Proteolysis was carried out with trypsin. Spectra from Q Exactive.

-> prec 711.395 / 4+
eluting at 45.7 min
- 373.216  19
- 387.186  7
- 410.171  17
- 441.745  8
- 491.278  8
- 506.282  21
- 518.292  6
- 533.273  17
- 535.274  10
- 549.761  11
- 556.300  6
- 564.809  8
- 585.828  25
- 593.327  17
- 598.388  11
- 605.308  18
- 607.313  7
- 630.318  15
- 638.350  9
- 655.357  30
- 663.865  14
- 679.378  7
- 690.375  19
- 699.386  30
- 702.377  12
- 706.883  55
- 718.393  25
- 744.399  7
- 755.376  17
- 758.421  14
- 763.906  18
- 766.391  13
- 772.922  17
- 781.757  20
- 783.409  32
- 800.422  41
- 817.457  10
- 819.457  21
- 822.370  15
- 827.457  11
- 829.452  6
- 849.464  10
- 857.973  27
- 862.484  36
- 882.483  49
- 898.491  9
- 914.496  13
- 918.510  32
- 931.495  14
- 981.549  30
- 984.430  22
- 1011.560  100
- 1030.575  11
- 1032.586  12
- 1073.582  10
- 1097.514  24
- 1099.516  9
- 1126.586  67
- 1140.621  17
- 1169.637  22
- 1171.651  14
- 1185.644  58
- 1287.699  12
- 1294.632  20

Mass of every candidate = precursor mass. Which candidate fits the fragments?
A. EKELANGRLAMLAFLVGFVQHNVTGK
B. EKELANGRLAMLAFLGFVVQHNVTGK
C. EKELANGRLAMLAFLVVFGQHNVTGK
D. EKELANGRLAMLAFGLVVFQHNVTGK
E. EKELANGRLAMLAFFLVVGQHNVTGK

The answer is B. The b and y ions that match come to 20 for A, 25 for B, 18 for C, 18 for D and 15 for E.

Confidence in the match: high, 98%
Peak annotations:
387.186	b3
441.745	y8^2
491.278	y9^2
506.282	b9^2
518.292	y5
556.300	y10-17^2
564.809	y10^2
593.327	y11^2
607.313	b11^2
655.357	y6
663.865	b12^2
690.375	b13-18^2
699.386	b13^2
706.883	precursor-18^4
763.906	b14-18^2
766.391	y7-17
772.922	b14^2
781.757	y22^3
783.409	y7
819.457	y23^3
829.452	b15^2
849.464	b16-17^2
857.973	b16^2
862.484	y24^3
882.483	y8
898.491	b8
931.495	b17^2
981.549	y9
1011.560	b9
1030.575	b19^2
1185.644	y11